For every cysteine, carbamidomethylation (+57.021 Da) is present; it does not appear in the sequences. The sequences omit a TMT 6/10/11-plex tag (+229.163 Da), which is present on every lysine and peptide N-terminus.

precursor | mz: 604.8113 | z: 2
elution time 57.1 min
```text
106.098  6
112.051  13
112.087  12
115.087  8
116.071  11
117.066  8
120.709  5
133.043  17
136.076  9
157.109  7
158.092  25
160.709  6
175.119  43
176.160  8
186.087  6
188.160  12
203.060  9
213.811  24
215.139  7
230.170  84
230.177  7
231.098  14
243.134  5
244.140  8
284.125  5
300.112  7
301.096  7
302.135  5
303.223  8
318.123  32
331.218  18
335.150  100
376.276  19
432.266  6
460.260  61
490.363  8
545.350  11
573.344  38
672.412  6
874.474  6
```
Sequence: TEIVSDCR
P(correct): 99%
Close rivals: n/a
Mods: only the fixed ones; Molecular formula: C46[13C]4H86N13[15N]O18S; Precursor mass error: +0.9 ppm; Backbone bonds with an ion: 6 of 7; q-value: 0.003
Ion assignments: 175.119: y1, 335.150: y2, 331.218: b1, 460.260: b2, 573.344: b3, 672.412: b4, 874.474: b6, 157.109: y1-18, 158.092: y1-17, 318.123: y2-17, 303.223: a1, 432.266: a2, 545.350: a3, 215.139: internal EI-28, 243.134: internal EI, 284.125: internal VSD-18, 302.135: internal VSD, 112.087: imm(R-17), 133.043: imm(C(cam)), 230.170: cleaved tag

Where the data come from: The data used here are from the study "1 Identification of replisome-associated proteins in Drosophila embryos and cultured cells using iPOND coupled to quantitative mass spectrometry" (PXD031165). This one is from Drosophila melanogaster. Experimental condition: material: whole embryos; time: 3-5 h after egg laying (post-MZT); extract: iPOND streptavidin pull-down of EdU-labelled nascent chromatin; multiplexed conditions: EdU pulse and thymidine chase replicates. The proteins underwent trypsin digestion. Fragmentation: HCD.